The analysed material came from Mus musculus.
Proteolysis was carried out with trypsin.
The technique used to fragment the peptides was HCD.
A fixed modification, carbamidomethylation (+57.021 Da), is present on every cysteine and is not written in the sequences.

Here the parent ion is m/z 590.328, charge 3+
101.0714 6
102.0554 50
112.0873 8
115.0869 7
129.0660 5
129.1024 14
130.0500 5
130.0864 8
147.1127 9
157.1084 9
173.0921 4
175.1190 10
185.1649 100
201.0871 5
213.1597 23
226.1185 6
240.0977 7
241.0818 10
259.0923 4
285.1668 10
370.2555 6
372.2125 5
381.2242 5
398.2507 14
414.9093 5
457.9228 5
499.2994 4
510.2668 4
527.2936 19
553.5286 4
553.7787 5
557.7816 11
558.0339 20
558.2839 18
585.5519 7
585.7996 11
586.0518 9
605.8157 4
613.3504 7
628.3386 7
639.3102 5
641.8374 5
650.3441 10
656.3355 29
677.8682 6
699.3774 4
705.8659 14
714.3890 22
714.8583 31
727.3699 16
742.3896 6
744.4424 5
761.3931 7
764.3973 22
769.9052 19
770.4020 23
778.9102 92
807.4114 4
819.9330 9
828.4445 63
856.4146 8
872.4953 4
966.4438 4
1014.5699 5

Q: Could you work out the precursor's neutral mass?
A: 1767.962 Da, found by subtracting 1.00728 from the m/z and multiplying the difference by 3.

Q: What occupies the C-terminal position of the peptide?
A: Lysine, symbol K.

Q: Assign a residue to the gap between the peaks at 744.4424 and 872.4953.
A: Peak-to-peak difference 128.0529; matches glutamine (Q), residue mass 128.0586.

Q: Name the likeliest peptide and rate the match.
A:
#1 IVEQERAAQQLRAEK (99%)

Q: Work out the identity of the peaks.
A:
imm Q 101.0714
imm E 102.0554
imm R-NH3 112.0873
y1-H2O 129.1024
y1-NH3 130.0864
y1 147.1127
internal-AE-CO 173.0921
a2 185.1649
internal-AE 201.0871
b2 213.1597
internal-QLR 398.2507
y12^2 714.3890
y6 744.4424
y13-H2O^2 769.9052
y13-NH3^2 770.4020
y13^2 778.9102
y14-NH3^2 819.9330
y14^2 828.4445
y7 872.4953
y9 1014.5699

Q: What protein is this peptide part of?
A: Nuclear mitotic apparatus protein 1 (Numa1, E9Q7G0), residues 1412 to 1426.

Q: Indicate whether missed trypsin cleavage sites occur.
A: The sequence shows 2: after R6 and R12.

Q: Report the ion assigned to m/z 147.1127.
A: m/z 147.1127 is y1: the last residue (K), charge 1+.